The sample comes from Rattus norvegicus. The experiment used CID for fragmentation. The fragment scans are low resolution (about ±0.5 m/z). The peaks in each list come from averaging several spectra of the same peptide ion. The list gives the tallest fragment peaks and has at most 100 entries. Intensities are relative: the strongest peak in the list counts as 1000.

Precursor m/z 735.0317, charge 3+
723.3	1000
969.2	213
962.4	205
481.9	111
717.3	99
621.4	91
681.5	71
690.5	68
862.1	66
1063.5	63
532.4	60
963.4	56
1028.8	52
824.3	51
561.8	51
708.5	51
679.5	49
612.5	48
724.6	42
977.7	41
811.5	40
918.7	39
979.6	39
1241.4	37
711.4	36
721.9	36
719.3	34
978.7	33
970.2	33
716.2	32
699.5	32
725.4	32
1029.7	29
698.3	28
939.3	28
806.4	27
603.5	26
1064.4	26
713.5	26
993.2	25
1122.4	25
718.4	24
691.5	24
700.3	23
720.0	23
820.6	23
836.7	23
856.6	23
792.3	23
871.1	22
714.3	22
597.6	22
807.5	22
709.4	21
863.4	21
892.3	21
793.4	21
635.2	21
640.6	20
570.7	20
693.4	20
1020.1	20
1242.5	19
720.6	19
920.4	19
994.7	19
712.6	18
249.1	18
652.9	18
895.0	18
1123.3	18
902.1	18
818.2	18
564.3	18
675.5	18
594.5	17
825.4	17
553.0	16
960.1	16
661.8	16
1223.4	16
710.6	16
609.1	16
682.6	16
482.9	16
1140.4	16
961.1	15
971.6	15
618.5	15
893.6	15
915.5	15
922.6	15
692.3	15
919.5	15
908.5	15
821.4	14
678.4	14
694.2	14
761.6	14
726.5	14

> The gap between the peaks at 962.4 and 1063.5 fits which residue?
Spacing 101.1 -> threonine (T), residue mass 101.0.

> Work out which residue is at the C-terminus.
Lysine (K).

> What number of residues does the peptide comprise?
20 amino acid residues.

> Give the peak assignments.
- y(18)-H2O 2+, 969.2
- y(8), 962.4
- y(8) 2+, 481.9
- b(12) 2+, 621.4
- y(13) 2+, 690.5
- y(9), 1063.5
- y(8) iso1, 963.4
- b(6), 711.4
- b(7)-H2O, 806.4
- y(9) iso1, 1064.4
- y(15) 2+, 820.6
- y(16) 2+, 871.1
- b(8)-H2O, 863.4
- y(5), 635.2
- b(6)-H2O, 693.4
- b(6) iso1, 712.6

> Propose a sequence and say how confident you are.
TFTLTFLGSTATPDDPYEVK
Confidence in the match: firm, 99%

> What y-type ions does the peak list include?
y5, y8, y9, y13, y15 and y16.

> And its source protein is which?
N-acyl-aromatic-L-amino acid amidohydrolase (carboxylate-forming) (Acy3, Q5M876), residues 72 to 91.